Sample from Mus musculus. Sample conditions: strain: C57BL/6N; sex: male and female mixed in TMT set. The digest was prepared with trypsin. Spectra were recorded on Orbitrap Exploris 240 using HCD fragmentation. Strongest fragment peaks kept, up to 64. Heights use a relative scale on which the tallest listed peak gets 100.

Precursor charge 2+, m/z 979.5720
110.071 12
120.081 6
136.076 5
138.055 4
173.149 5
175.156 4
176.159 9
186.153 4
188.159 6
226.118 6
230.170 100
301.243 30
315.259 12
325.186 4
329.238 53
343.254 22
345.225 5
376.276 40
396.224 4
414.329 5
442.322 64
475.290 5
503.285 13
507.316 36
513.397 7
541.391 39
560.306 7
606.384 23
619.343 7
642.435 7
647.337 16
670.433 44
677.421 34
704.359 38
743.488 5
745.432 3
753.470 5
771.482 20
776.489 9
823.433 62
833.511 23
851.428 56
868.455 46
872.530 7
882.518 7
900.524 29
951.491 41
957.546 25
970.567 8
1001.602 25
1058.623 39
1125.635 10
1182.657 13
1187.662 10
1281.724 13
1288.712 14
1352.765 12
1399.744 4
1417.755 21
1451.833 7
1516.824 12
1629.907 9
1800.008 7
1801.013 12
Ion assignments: 226.118 = GPA internal, 230.170 = whole tag, 301.243 = a1, 325.186 = PAGV internal, 329.238 = b1, 376.276 = y1, 396.224 = PAGVA internal, 414.329 = a2, 442.322 = b2, 507.316 = y2, 513.397 = a3, 541.391 = b3, 606.384 = y3, 642.435 = a4, 670.433 = b4, 677.421 = y4, 743.488 = a5, 753.470 = b5-18, 771.482 = b5, 776.489 = y5, 833.511 = y6, 872.530 = a6, 882.518 = b6-18, 900.524 = b6, 957.546 = b7, 970.567 = parent-18(2+), 1001.602 = y8, 1058.623 = y9, 1125.635 = b9, 1182.657 = b10, 1187.662 = y10, 1281.724 = b11, 1288.712 = y11, 1352.765 = b12, 1399.744 = y12-18, 1417.755 = y12, 1451.833 = b13, 1516.824 = y13, 1629.907 = y14
Peptide call: (tmt)-VLVETEGPAGVAVMK(tmt) (0.99)
Elemental formula: C82[13C]8H154N18[15N]2O25S | Calculated mass: 1957.1324 Da | Mass error: -1.5 ppm | Bond coverage: 13 of 14 | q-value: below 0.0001 | From protein: Enoyl-CoA delta isomerase 1, mitochondrial (Eci1, P42125) | Protein's organism: Mus musculus | Neutral mass: 1957.129 Da | Order not shown by the fragments: P8-A9